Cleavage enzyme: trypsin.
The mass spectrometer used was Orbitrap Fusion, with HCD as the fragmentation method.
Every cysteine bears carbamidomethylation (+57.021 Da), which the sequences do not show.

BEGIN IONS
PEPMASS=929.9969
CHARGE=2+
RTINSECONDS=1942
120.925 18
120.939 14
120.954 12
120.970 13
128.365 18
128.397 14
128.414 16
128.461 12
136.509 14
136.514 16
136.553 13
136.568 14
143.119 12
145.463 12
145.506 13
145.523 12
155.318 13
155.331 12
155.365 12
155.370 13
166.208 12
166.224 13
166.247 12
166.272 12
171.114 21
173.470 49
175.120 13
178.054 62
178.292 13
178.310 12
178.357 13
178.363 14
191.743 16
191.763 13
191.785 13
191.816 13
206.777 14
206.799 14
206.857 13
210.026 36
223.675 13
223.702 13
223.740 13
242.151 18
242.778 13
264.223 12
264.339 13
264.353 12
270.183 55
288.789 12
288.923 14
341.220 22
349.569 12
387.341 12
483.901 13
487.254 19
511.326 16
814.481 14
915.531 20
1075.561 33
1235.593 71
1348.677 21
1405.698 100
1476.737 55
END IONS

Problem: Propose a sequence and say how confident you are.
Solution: GIVIAGLCCTANELLVR (secure)

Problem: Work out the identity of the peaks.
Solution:
mz,ion
143.119,a2
171.114,b2
175.120,y1
242.151,internal-IAG
270.183,b3
341.220,internal-VIAG
511.326,b6
814.481,y7
915.531,y8
1075.561,y9
1235.593,y10
1348.677,y11
1405.698,y12
1476.737,y13